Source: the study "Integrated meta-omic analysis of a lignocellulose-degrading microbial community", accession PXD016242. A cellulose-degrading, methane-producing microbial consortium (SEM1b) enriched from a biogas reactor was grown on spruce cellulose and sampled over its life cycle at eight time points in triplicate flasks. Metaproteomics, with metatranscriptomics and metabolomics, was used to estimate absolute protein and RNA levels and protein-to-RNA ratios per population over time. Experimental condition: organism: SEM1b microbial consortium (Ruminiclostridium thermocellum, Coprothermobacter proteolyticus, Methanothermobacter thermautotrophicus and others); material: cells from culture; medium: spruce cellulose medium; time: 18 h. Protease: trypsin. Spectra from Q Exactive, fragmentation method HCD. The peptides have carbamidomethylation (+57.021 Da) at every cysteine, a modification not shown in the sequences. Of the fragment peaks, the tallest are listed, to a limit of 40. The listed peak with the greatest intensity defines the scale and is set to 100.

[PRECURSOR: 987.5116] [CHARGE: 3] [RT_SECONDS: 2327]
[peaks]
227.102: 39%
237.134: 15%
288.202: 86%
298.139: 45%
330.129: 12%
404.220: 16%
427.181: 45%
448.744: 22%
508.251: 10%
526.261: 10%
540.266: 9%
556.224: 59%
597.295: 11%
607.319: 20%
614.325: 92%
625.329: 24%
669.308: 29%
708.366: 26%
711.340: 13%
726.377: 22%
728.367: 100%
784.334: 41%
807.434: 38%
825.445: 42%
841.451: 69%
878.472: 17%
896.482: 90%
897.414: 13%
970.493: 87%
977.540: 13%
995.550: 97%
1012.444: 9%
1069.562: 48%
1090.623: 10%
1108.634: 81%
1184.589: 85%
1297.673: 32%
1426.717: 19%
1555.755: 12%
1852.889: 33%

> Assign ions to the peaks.
* 728.367 = y6
* 995.550 = b10
* 614.325 = y5
* 896.482 = b9
* 970.493 = y8
* 288.202 = y2
* 1184.589 = y10
* 1108.634 = b11
* 841.451 = y7
* 556.224 = PEAEE internal
* 1069.562 = y9
* 427.181 = PEAE internal
* 298.139 = PEA internal
* 825.445 = b8
* 227.102 = PE internal
* 807.434 = b8-H2O
* 1852.889 = y16
* 1297.673 = y11
* 669.308 = PEAEEI internal
* 708.366 = b7-H2O
* 625.329 = b6
* 726.377 = b7
* 448.744 = b9 2+
* 607.319 = b6-H2O
* 1426.717 = y12
* 878.472 = b9-H2O
* 404.220 = b8-H2O 2+
* 237.134 = b2
* 711.340 = y6-NH3
* 977.540 = b10-H2O
* 330.129 = EAE internal
* 1555.755 = y13
* 597.295 = y5-NH3
* 526.261 = b5
* 1090.623 = b11-H2O
* 508.251 = b5-H2O

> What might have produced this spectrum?
VHTSTVTVAVLPEAEEIDVEINPNDLR (confidence 95%)

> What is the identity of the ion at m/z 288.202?
Ion: y2. m/z: 288.202. Corresponds to the last 2 residues (LR), charge 1+.

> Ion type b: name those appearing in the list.
b2, b5, b6, b7, b8, b9, b10 and b11.

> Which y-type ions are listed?
y2, y5, y6, y7, y8, y9, y10, y11, y12, y13 and y16.